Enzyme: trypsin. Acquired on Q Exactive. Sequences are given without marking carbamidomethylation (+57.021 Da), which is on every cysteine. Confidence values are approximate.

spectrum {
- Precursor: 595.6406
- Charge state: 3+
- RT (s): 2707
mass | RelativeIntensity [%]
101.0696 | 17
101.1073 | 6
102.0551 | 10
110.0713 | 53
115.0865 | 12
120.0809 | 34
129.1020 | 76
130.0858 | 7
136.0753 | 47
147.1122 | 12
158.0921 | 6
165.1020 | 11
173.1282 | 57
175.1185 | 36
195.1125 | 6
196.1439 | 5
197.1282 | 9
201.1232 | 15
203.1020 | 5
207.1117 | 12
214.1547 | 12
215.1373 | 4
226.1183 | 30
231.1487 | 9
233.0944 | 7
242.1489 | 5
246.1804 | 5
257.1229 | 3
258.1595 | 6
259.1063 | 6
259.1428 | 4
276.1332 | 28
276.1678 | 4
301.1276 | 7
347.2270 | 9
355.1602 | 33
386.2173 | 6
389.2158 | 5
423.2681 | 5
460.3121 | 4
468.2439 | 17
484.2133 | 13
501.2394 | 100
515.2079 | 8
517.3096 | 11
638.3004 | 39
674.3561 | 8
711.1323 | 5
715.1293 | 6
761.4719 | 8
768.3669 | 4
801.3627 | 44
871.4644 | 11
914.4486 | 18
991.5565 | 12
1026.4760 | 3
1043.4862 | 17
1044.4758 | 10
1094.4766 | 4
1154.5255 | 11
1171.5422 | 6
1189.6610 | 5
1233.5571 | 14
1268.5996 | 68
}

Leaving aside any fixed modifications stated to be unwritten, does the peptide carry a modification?
No, nothing to report.

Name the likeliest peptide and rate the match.
1. KFQLPQEIYHPNDR	0.99

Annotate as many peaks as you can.
501.24 is y4+, 1268.60 is y10+, 110.07 is imm H, 136.08 is imm Y, 801.36 is y6+, 638.30 is y5+, 175.12 is y1+, 120.08 is imm F, 355.16 is internal PQE, 226.12 is internal PQ, 276.13 is internal FQ, 914.45 is y7+, 1043.49 is y8+, 101.07 is imm Q, 468.24 is internal LPQE, 484.21 is y4-NH3+, 214.15 is internal QL-CO, 1154.53 is y9-NH3+, 871.46 is b7+, 517.31 is b4+, 102.06 is imm E, 301.13 is internal YH, 1171.54 is y9+, 258.16 is b2-H2O+, 386.22 is b3-H2O+, 101.11 is a1+, 158.09 is y1-NH3+, 389.22 is internal FQL, 242.15 is internal QL, 276.17 is b2+, 768.37 is internal PQEIYH, 259.14 is b2-NH3+

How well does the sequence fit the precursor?
Expected m/z 595.6408; deviation -0.3 ppm.

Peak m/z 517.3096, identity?
m/z 517.3096 corresponds to b4+, i.e. the first 4 residues (KFQL), charge 1+.

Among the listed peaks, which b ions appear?
b2, b4 and b7.

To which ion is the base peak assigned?
That peak, m/z 501.2394, is y4+: the last 4 residues (PNDR), charge 1+.